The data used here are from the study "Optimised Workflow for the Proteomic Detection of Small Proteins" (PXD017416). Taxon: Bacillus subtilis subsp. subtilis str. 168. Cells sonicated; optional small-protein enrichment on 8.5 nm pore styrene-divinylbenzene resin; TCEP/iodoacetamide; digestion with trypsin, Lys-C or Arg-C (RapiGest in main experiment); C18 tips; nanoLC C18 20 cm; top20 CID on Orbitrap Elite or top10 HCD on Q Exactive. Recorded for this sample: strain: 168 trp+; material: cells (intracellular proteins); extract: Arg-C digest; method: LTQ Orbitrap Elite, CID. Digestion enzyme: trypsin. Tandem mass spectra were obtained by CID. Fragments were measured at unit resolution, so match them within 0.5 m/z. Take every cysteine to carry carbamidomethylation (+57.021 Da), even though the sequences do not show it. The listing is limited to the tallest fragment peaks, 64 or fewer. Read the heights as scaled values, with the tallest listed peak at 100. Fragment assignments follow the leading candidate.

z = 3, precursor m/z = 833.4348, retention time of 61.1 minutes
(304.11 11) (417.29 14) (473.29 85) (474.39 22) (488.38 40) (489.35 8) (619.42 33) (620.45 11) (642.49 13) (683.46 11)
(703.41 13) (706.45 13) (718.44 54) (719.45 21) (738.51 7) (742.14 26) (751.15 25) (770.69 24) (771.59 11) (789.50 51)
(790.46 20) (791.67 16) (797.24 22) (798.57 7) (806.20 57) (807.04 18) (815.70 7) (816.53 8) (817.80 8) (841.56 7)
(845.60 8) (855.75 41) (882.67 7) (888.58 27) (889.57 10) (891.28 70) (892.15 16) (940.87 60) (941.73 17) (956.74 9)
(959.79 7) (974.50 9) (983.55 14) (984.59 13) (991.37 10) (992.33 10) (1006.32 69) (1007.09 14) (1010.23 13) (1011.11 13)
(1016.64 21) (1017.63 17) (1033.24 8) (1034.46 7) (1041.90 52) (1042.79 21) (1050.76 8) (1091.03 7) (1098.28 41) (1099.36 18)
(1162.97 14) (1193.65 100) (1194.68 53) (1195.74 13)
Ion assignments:
304.11  y2
417.29  y3
488.38  y4
619.42  y5
718.44  y6
789.50  y7
888.58  y8
959.79  y9
1016.64  y10
841.56  b8
706.45  b13^2+
742.14  b14^2+
770.69  b15^2+
806.20  b16^2+
855.75  b17^2+
891.28  b18^2+
940.87  b19^2+
1006.32  b20^2+
1041.90  b21^2+
1098.28  b22^2+
1162.97  b23^2+
489.35  y4 13C
620.45  y5 13C
719.45  y6 13C
790.46  y7 13C
889.57  y8 13C
Hits:
1. DVINAEQAKIAEEAGAVAVMALER [99%]
Modifications: none
Formula: C106H180N30O37S
Precursor error: -0.8 ppm
Matched intensity: 54%
Cleavages seen: 12 of 23
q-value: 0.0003
Protein match: Pyridoxal 5'-phosphate synthase subunit PdxS (pdxS, P37527)
Location: 24-47
Neutral mass: 2497.283 Da
Cleavage: one end was not made by the enzyme